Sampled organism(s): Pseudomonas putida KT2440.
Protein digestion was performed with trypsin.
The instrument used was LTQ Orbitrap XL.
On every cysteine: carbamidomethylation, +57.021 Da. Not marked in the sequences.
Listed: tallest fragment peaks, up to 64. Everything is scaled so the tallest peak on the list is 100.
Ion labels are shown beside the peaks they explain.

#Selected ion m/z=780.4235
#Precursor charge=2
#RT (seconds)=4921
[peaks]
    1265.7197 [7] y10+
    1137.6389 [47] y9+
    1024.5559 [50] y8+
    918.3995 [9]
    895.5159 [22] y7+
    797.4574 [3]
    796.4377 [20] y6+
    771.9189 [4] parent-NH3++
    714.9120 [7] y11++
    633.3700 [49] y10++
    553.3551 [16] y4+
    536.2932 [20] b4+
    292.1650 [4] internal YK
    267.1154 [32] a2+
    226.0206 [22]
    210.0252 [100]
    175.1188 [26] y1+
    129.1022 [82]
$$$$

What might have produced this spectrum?
* MYKLEVQDLHKR: confident

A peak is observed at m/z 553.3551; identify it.
m/z 553.3551 is assigned as y4+, that is, the last 4 residues (LHKR), charge 1+.